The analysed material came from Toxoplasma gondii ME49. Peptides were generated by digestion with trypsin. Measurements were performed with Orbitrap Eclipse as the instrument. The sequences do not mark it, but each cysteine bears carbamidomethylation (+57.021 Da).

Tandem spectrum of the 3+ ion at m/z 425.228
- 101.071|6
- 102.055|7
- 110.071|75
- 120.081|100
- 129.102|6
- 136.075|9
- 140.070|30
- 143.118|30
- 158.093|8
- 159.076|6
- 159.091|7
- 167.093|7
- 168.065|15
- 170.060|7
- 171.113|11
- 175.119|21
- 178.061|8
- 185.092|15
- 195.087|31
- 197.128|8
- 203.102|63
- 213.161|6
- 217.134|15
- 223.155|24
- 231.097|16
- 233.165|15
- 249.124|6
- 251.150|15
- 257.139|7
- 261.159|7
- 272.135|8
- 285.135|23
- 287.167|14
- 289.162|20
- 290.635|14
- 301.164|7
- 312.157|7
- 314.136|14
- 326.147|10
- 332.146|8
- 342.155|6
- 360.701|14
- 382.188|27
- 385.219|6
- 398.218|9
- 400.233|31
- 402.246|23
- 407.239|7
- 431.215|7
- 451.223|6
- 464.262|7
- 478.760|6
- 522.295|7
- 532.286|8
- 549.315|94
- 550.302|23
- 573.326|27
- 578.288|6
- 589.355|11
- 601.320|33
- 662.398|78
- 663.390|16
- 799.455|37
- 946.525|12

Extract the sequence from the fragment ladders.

The precursor's neutral mass is 1272.662 Da, given m/z 425.228 and charge 3+.

y series, C-terminal residue first, counted from water plus a proton (19.018):
y1 175.119: +156.101 = R
y? 289.162: +114.043 = possibly N, or G + G
y? 402.246: +113.084 = L/I
y? 549.315: +147.069 = F
y? 662.398: +113.083 = L/I
y? 799.455: +137.057 = H
y? 946.525: +147.070 = F
Intact peptide (MH+) less the final y ion: 327.14 = an unread stretch

Putting the steps together: <327.14>FHLFL<114.043>R. This is not a full sequence. Any L could be I.

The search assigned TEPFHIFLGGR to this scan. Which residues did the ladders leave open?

327.14 Da is TEP, whose residues add up to 327.143.
114.043 Da is GG, whose residues add up to 114.043.
Whole peptide: calculated 1272.662 Da, measured 1272.662.

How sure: 99%
Fragment annotation:
102.055: Imm-E
110.071: Imm-H
120.081: Imm-F
143.118: int. LG-CO
158.093: y1-NH3+
171.113: int. LG
175.119: y1+
203.102: a2+
223.155: int. HI-CO
231.097: b2+
233.165: int. IF-CO
251.150: int. HI
257.139: int. FH-CO
261.159: int. IF
272.135: y3-NH3+
285.135: int. FH
289.162: y3+
382.188: int. PFH
385.219: y4-NH3+
398.218: int. FHI
400.233: y7++
402.246: y4+
522.295: y9++
532.286: y5-NH3+
549.315: y5+
662.398: y6+
799.455: y7+
946.525: y8+